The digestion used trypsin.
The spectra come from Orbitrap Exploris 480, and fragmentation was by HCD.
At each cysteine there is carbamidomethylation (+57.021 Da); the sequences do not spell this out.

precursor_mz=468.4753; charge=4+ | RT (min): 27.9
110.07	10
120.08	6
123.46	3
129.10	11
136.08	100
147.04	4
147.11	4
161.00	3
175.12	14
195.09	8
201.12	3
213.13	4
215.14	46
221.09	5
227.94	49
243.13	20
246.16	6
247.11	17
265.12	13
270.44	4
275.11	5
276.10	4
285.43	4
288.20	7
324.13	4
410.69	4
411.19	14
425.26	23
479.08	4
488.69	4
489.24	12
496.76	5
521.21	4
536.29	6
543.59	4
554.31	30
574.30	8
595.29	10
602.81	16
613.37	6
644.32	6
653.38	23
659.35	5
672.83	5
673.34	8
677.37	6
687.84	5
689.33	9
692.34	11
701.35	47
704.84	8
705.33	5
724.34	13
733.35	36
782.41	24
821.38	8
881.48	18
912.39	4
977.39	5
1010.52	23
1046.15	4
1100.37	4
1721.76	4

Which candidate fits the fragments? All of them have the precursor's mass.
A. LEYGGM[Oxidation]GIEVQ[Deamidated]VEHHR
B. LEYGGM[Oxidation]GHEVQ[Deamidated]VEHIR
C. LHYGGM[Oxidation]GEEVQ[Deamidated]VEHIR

LEYGGM[Oxidation]GHEVQ[Deamidated]VEHIR, listed as B. b and y ions matched to peaks: 8 for A, 16 for B and 9 for C.

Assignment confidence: almost certain, 99%
Assignments: immonium H 110.07; immonium Y 136.08; y_1 175.12; internal GH 195.09; y_3 2+ 213.13; a_2 215.14; internal YG 221.09; b_2 243.13; y_2 288.20; internal GHE 324.13; y_3 425.26; y_13 3+ 489.24; y_8-H2O 2+ 496.76; y_4-H2O 536.29; y_14 3+ 543.59; y_4 554.31; y_9 2+ 574.30; y_10 2+ 602.81; y_5 653.38; y_13-CH4SO 2+ 701.35; y_12 2+ 704.84; y_13-H2O 2+ 724.34; y_13 2+ 733.35; y_6 782.41; y_7 881.48; y_8 1010.52